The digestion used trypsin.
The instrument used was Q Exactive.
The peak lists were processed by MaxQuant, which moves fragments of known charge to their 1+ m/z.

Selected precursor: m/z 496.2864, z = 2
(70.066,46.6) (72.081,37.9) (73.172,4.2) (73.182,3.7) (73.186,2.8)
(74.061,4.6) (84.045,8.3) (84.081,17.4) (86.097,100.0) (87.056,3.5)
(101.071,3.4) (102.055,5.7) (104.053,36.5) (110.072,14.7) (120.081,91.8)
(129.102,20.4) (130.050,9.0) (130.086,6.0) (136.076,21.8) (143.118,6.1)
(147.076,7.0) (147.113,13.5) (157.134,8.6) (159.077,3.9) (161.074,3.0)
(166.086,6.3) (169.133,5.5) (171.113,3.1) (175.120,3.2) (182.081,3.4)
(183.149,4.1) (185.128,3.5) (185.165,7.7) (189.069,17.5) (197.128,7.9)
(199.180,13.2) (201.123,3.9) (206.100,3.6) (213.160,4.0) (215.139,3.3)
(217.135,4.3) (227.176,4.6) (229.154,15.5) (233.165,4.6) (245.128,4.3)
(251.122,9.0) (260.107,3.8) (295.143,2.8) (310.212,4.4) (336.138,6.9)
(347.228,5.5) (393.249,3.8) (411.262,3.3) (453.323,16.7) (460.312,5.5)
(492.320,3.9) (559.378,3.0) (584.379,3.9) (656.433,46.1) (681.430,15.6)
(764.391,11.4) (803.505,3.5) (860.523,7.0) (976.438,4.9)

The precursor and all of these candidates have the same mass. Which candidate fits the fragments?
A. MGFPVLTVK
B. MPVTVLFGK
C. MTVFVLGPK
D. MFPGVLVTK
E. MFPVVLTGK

Answer: A (MGFPVLTVK). b and y ions matched to peaks: 9 for A, 2 for B, 2 for C, 5 for D and 2 for E.

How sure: very high
Peak labels: 147.113 = y(1) +K | 347.228 = y(3) +TV | 460.312 = y(4) +L | 559.378 = y(5) +V | 656.433 = y(6) +P | 803.505 = y(7) +F | 860.523 = y(8) +G | 189.069 = b(2) +MG | 336.138 = b(3) +F | 129.102 = y(1)-H2O | 130.086 = y(1)-NH3 | 229.154 = y(2)-NH3 | 393.249 = y(7)-H2O++ | 161.074 = a(2) | 169.133 = internal-PV-CO | 185.165 = internal-VL-CO | 197.128 = internal-PV | 201.123 = internal-TV | 213.160 = internal-VL | 215.139 = internal-LT | 217.135 = internal-FP-CO | 245.128 = internal-FP | 310.212 = internal-PVL | 411.262 = internal-PVLT | 70.066 = imm(P) | 72.081 = imm(V) | 74.061 = imm(T) | 84.081 = imm(K-NH3) | 86.097 = imm(L/I) | 104.053 = imm(M) | 120.081 = imm(F)